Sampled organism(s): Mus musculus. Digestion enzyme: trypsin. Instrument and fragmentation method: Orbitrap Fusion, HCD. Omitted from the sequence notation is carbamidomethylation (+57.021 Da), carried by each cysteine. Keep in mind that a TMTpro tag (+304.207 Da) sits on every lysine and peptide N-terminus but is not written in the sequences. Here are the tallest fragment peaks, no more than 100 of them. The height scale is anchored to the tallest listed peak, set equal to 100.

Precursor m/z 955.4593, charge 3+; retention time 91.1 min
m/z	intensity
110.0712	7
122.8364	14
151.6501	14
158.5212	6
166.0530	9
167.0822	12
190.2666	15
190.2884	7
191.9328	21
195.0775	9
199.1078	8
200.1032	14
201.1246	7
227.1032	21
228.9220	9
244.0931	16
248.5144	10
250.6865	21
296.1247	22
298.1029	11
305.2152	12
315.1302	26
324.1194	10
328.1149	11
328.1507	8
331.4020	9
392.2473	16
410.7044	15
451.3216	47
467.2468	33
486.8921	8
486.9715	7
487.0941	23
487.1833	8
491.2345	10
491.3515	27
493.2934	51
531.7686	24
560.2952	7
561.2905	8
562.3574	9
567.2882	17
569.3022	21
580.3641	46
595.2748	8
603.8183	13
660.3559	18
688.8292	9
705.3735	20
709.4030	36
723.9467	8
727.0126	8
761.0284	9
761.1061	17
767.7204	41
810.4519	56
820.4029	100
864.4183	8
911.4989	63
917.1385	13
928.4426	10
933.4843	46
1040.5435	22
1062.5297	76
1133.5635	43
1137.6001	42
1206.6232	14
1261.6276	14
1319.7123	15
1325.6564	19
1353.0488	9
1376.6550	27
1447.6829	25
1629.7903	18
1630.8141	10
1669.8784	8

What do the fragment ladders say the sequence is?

Since the precursor at m/z 955.4593 has charge 3+, its neutral mass is 2863.356 Da.

From a start of water plus a proton (19.018), the y ions read from the C-terminal end:
y1 451.3216: +432.3038 = K(+304.21)
y2 580.3641: +129.0425 = E
y3 709.4030: +129.0389 = E
y4 810.4519: +101.0489 = T
y5 911.4989: +101.0470 = T
y6 1040.5435: +129.0446 = E
y7 1137.6001: +97.0566 = P
Subtract the last y ion from the whole peptide (MH+): 1726.76 = an unread stretch

b series, N-terminal end first, starting from the mass of a proton (1.007):
b1 392.2473: +391.2400 = S with the terminal +304.21
b2 493.2934: +101.0461 = T
b4 705.3735: +212.0801 = a gap that could be D + P
b5 820.4029: +115.0294 = D
b6 933.4843: +113.0814 = L/I
b7 1062.5297: +129.0454 = E
b8 1133.5635: +71.0338 = A
b9 1261.6276: +128.0641 = Q
b10 1376.6550: +115.0274 = D
b11 1447.6829: +71.0279 = A

Between the cleavages of b 1447.6829 and y 1137.6001, by the precursor mass: 280.09 = an unread stretch

Combined: ST[gap 212.0801]DLEAQDA[gap 280.09]PETTEEK. These steps give only the mass of each gap. L = Leu or Ile.

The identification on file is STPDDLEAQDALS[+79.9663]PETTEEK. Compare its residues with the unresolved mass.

The gap of 212.0801 is PD, calculated 212.080.
The gap of 280.09 is LS[+79.9663], calculated 280.082.
Its calculated mass is 2863.351 Da, and the precursor gives 2863.356.

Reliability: confident
Assignments:
199.1078 → internal TP
200.1032 → internal AQ
227.1032 → internal PE
244.0931 → internal QD
305.2152 → cleaved tag
315.1302 → internal AQD
328.1149 → internal PDD
328.1507 → internal PET
392.2473 → b1
451.3216 → y1
493.2934 → b2
560.2952 → y7-H2O^2
562.3574 → a3
569.3022 → y7^2
580.3641 → y2
603.8183 → y8-H3PO4^2
660.3559 → y9-H3PO4^2
705.3735 → b4
709.4030 → y3
810.4519 → y4
820.4029 → b5
911.4989 → y5
933.4843 → b6
1040.5435 → y6
1062.5297 → b7
1133.5635 → b8
1137.6001 → y7
1206.6232 → y8-H3PO4
1261.6276 → b9
1319.7123 → y9-H3PO4
1376.6550 → b10
1447.6829 → b11
1629.7903 → b13-H3PO4